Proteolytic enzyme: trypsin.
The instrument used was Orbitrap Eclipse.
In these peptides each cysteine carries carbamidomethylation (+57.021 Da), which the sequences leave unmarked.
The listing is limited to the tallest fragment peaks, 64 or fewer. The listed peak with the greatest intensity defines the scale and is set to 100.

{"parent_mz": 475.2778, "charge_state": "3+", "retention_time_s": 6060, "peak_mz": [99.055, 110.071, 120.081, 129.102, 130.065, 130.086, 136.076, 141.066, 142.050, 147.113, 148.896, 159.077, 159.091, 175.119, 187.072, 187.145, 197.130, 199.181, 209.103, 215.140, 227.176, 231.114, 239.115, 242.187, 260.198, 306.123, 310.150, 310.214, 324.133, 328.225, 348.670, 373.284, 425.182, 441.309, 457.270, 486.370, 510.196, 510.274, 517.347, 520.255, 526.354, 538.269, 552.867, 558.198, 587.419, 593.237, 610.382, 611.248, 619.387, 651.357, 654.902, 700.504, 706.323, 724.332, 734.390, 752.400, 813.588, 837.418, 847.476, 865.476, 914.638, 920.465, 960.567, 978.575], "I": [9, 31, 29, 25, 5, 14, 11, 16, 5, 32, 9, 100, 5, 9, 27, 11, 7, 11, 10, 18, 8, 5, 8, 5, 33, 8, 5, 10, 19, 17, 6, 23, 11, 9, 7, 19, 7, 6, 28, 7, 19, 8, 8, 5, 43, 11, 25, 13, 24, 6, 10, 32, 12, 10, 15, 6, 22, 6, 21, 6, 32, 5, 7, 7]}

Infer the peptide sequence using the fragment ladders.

A neutral mass of 1422.812 Da follows from the precursor at m/z 475.2778 with charge 3+.

y series, C-terminal residue first, counted from water plus a proton (19.018):
y1 147.113: +128.095 = K
y2 260.198: +113.085 = L/I
y3 373.284: +113.086 = L/I
y4 486.370: +113.086 = L/I
y5 587.419: +101.049 = T
y6 700.504: +113.085 = L/I
y7 813.588: +113.084 = L/I
y8 914.638: +101.050 = T
Whole peptide (MH+) minus the last y ion: 509.18 = a stretch of undetermined residues

b fragments, read from the N-terminus, starting with one proton (1.007):
b ion 187.072: +186.065 = a gap that could be W, or A + D, or E + G
b ion 510.196: +323.124 = a gap that could be H + W
b ion 611.248: +101.052 = T
b ion 724.332: +113.084 = L/I
b ion 837.418: +113.086 = L/I

Result: {186.065}{323.124}TLLTLLLK, incomplete where a mass is shown. Read L as L or I.

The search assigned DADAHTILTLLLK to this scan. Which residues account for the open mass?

Gap 186.065 -> DA (186.064)
Gap 323.124 -> DAH (323.123)
Its calculated mass is 1422.808 Da, and the precursor gives 1422.812.

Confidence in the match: 0.99
Explained peaks:
mz,ion
159.077,a2
587.419,y5
260.198,y2
700.504,y6
147.113,y1
914.638,y8
110.071,immonium H
517.347,y9-H2O^2+
187.072,b2
129.102,y1-H2O
610.382,y11-H2O^2+
619.387,y11^2+
373.284,y3
813.588,y7
486.370,y4
526.354,y9^2+
324.133,internal DAH
215.140,internal TI
328.225,internal TIL
130.086,y1-NH3
611.248,b6
706.323,b7-H2O
593.237,b6-H2O
187.145,y3^2+
199.181,internal IL-CO
425.182,internal DAHT
209.103,internal AH
654.902,y12^2+
724.332,b7
310.214,internal TIL-H2O
441.309,internal ILTL
552.867,y10-H2O^2+
227.176,internal IL
239.115,internal HT
306.123,b6^2+
197.130,internal TI-H2O
510.196,b5
837.418,b8
920.465,b9-H2O
242.187,y2-H2O